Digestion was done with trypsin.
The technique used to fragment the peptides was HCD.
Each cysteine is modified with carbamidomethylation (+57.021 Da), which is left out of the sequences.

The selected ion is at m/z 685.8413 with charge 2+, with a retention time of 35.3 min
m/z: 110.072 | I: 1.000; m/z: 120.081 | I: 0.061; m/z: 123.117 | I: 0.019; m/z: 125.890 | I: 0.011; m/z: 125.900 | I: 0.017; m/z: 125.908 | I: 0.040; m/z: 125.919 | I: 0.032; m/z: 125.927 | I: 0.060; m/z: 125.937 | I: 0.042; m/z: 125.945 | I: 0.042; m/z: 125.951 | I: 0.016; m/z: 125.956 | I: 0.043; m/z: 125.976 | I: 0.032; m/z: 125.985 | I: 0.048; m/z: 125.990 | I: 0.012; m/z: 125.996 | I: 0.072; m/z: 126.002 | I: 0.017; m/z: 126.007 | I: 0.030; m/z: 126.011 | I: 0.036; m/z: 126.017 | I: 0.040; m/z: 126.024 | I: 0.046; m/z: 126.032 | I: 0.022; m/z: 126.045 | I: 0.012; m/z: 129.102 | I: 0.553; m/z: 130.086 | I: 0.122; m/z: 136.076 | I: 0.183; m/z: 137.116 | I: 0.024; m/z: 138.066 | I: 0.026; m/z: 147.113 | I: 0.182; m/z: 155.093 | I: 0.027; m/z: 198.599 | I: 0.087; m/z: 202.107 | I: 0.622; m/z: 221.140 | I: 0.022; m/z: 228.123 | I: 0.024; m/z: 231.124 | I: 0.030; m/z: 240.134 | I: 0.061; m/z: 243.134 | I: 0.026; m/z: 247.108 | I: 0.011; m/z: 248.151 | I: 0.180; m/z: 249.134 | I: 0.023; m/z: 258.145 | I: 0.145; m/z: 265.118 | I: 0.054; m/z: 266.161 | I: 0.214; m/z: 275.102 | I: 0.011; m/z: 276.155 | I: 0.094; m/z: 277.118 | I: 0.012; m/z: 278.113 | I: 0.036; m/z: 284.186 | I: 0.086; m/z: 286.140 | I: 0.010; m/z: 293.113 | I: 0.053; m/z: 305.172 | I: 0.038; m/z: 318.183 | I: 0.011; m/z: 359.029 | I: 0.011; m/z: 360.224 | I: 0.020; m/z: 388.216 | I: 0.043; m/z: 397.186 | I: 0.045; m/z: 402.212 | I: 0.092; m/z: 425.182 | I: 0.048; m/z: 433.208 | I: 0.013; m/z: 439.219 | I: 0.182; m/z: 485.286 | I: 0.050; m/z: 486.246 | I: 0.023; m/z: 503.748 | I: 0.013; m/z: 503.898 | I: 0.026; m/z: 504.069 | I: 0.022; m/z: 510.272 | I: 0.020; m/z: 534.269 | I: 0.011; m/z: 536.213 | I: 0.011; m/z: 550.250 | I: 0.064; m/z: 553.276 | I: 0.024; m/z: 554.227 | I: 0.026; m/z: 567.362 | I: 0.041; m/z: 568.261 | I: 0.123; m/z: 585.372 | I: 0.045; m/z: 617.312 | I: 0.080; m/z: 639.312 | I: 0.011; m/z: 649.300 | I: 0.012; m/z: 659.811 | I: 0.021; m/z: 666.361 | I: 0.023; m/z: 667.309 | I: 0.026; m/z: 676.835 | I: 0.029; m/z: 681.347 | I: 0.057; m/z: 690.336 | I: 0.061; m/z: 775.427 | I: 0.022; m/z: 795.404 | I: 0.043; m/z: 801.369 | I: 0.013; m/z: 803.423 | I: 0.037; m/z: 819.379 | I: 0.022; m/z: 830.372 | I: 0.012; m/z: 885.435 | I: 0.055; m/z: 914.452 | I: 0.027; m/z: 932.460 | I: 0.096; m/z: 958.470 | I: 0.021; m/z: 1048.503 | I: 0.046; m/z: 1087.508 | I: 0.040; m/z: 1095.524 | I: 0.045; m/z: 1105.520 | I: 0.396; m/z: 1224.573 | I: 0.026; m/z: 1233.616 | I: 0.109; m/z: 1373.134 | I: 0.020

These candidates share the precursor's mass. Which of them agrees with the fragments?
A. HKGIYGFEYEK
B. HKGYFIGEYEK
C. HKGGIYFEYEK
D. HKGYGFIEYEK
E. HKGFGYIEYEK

D = HKGYGFIEYEK.

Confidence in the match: 99%
Annotated peaks: 147.113 y1+, 276.155 y2+, 439.219 y3+, 568.261 y4+, 681.347 y5+, 885.435 y7+, 1048.503 y8+, 1105.520 y9+, 1233.616 y10+, 617.312 y10++, 266.161 b2+, 486.246 b4+, 690.336 b6+, 803.423 b7+, 402.212 b7++, 932.460 b8+, 1095.524 b9+, 1224.573 b10+, 129.102 y1-H2O+, 130.086 y1-NH3+, 258.145 y2-H2O+, 550.250 y4-H2O+, 1087.508 y9-H2O+, 248.151 b2-H2O+, 249.134 b2-NH3+, 305.172 b3-H2O+, 914.452 b8-H2O+, 775.427 a7+, 676.835 prec-H2O++, 243.134 internal IE, 265.118 internal EY-CO, 275.102 internal EY-H2O, 278.113 internal GYG, 293.113 internal EY, 318.183 internal GFI, 425.182 internal GYGF, 110.072 imm H, 120.081 imm F, 136.076 imm Y